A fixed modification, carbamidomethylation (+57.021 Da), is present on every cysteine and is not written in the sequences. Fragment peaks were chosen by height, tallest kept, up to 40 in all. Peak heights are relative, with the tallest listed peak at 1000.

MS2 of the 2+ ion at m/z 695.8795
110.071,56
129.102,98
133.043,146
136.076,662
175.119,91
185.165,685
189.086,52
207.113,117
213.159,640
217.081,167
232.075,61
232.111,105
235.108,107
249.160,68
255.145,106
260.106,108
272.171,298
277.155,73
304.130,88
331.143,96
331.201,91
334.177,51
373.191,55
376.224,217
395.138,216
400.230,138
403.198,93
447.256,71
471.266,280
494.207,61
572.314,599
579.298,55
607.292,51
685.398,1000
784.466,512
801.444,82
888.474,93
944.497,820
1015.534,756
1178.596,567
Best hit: VLYACVLTAQPR
Estimated confidence: 0.99
Modifications: only the fixed ones
Theoretical neutral mass: 1389.7439 Da
Precursor error: +0.4 ppm
Cleavages seen: 10 of 11
Precursor neutral mass: 1389.744 Da
Fragment annotation:
* 685.40 = y_6
* 944.50 = y_8
* 1015.53 = y_9
* 185.17 = a_2
* 136.08 = imm Y
* 213.16 = b_2
* 572.31 = y_5
* 1178.60 = y_10
* 784.47 = y_7
* 272.17 = y_2
* 471.27 = y_4
* 376.22 = b_3
* 395.14 = internal-YAC
* 133.04 = imm C(cam)
* 400.23 = y_3
* 207.11 = internal-YA-CO
* 260.11 = internal-CV
* 235.11 = internal-YA
* 255.15 = y_2-NH3
* 232.11 = internal-CV-CO
* 331.14 = internal-ACV
* 175.12 = y_1
* 277.16 = internal-LY
* 447.26 = b_4
* 249.16 = internal-LY-CO
* 494.21 = internal-YACV
* 232.08 = internal-AC
* 579.30 = a_5
* 373.19 = internal-CVL
* 607.29 = b_5

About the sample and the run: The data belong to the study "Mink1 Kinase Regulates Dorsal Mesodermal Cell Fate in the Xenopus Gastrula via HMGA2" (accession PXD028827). The sample was taken from Xenopus tropicalis. The sample: material: whole embryo lysate, soluble fraction; genotype: mink1 crispant; treatment: Cas9 with mink1 sgRNA injection; time: stage 12. The experiment used LTQ Orbitrap Elite as its mass spectrometer.